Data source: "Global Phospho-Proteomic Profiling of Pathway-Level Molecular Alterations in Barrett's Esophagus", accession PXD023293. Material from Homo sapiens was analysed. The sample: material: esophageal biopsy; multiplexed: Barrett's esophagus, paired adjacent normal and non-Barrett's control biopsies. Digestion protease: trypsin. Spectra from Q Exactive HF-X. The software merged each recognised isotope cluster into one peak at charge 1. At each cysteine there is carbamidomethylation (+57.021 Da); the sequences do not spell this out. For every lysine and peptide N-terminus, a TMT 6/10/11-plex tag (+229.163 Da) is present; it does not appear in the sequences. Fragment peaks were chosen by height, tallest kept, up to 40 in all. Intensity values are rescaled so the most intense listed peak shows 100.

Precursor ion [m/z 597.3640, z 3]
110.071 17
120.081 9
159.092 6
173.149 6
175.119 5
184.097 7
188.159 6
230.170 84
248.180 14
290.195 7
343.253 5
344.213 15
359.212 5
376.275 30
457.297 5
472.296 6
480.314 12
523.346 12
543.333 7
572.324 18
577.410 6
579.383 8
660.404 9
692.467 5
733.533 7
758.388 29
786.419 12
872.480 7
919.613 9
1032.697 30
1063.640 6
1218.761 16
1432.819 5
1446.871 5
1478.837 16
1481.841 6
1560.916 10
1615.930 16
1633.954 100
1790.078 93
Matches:
  NLDADIWKK [99%]
Formula: C74[13C]12H139N16[15N]3O21; Precursor mass error: -0.3 ppm; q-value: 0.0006; Protein match: E3 ubiquitin-protein ligase UBR4 (UBR4, Q5T4S7); Location: 4704-4712; Precursor neutral mass: 1789.070 Da; Order not fixed by the main ion series: A4-D5
Annotated peaks:
376.275  y1+
733.533  y2+
919.613  y3+
1032.697  y4+
1218.761  y6+
1446.871  y8+
344.213  b1+
457.297  b2+
572.324  b3+
758.388  b5+
1790.078  precursor+
159.092  imm W
230.170  intact tag